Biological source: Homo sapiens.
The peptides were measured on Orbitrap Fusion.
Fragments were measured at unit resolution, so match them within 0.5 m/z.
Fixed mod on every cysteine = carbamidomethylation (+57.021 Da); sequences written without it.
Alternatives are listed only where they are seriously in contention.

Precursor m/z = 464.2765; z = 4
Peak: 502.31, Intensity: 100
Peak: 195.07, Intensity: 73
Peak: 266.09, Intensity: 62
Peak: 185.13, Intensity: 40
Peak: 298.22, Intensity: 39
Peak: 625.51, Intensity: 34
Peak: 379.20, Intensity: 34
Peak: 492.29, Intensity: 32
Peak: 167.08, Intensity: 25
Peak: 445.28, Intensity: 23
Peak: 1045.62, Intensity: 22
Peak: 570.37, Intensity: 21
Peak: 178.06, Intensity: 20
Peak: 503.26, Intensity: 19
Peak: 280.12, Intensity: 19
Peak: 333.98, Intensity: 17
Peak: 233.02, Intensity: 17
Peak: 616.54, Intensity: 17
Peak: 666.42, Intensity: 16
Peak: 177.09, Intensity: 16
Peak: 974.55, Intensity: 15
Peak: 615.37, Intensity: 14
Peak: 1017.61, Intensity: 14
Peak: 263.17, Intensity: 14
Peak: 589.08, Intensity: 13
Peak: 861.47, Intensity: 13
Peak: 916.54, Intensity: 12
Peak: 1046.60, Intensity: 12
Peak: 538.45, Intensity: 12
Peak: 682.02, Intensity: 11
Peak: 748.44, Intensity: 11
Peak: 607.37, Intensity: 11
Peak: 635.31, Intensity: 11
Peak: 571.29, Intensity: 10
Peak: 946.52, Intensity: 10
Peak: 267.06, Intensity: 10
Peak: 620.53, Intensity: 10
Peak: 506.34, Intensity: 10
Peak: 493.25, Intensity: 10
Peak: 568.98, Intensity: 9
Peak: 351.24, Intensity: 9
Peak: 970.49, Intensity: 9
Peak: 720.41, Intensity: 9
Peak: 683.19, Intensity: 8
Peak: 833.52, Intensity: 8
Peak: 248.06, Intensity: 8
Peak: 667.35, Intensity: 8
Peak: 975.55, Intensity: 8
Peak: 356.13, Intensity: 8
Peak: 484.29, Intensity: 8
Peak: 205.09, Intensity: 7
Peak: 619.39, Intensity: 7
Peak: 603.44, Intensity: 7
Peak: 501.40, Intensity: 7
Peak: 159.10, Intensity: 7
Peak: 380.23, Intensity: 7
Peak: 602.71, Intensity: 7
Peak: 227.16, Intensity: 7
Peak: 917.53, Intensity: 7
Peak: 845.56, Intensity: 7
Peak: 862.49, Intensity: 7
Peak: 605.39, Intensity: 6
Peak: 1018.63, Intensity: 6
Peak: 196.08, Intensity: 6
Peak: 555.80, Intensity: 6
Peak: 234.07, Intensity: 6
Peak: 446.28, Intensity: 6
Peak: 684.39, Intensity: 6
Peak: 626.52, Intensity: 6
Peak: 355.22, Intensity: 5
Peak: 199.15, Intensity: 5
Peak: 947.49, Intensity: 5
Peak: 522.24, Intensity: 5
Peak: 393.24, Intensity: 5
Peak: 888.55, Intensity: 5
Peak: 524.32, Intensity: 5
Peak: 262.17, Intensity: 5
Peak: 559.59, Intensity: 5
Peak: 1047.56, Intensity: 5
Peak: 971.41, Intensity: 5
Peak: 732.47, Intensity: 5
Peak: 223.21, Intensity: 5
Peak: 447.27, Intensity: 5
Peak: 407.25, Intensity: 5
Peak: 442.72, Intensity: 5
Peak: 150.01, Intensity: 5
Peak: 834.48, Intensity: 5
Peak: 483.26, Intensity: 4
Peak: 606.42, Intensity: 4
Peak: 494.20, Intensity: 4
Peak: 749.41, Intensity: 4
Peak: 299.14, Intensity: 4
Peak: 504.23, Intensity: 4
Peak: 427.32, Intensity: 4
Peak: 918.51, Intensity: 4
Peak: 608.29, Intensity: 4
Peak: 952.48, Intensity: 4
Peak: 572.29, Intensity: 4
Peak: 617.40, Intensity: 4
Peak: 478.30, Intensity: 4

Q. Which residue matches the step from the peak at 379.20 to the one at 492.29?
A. Observed difference: 113.09. Matching residue: leucine or isoleucine (L/I). Residue mass: 113.08.

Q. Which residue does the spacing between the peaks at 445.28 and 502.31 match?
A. Taking the difference yields 57.03, in agreement with glycine (G), residue mass 57.02.

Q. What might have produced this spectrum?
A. GHALLILR(+10)PEELGFLR(+10)
Assignment confidence: very strong
Alternatives: -

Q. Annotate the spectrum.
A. 167.08 [a2+ or y1-H2O+]; 177.09 [b2-H2O+]; 185.13 [y1+]; 195.07 [b2+]; 248.06 [b3-H2O+]; 266.09 [b3+]; 298.22 [y2+]; 351.24 [a4+]; 379.20 [b4+]; 380.23 [b4+ M+1]; 445.28 [y3+]; 446.28 [y3+ M+1]; 484.29 [y4-H2O+]; 492.29 [b5+]; 493.25 [b5+ M+1]; 502.31 [y4+]; 503.26 [y4+ M+1]; 555.80 [b10++]; 568.98 [y9++]; 605.39 [b6+]; 615.37 [y5+]; 616.54 [y10-H2O++]; 620.53 [b11++]; 625.51 [y10++]; 682.02 [y11++]; 970.49 [y8+]; 971.41 [y8+ M+1]

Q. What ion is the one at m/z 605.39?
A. You are looking at b6+ at m/z 605.39, which corresponds to the first 6 residues (GHALLI), charge 1+.

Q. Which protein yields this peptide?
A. ATP-dependent RNA helicase DDX18 (DDX18, Q9NVP1), residues 524 to 539.

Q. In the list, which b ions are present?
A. b2, b3, b4, b5, b6, b10 and b11.